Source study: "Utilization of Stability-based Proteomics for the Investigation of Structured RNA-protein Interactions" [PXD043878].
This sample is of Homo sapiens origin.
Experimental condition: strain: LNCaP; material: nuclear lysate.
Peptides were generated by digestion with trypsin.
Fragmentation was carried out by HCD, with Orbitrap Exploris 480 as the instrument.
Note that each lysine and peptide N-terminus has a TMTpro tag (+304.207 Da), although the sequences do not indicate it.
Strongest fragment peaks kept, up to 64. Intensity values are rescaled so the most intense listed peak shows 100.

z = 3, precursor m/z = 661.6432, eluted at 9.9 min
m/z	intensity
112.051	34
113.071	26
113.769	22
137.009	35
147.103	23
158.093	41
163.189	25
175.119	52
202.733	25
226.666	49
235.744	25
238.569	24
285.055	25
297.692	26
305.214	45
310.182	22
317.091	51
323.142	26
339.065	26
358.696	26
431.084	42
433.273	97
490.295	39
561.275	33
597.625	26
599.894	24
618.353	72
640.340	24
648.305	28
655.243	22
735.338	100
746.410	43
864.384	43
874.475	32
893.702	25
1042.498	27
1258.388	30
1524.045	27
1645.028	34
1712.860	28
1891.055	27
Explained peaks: y8 at 735.338; b1 at 433.273; b3 at 618.353; y1 at 175.119; tag ion at 305.214; b4 at 746.410; y9 at 864.384; y1-17 at 158.093; b2 at 490.295; y6 at 561.275; b5 at 874.475; y7 at 648.305
Shortlist: {"QGQQQNMESSGSQGGR": "firm"}
Modifications: only the fixed ones
Elemental formula: C70[13C]7H128N26[15N]2O31S
Calculated monoisotopic mass: 1981.9197 Da
Intensity explained: 43%
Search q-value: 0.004
Measured neutral mass: 1981.908 Da
Peptide ends: one end was not made by the enzyme
Order not shown by the fragments: N6-M7, G11-G15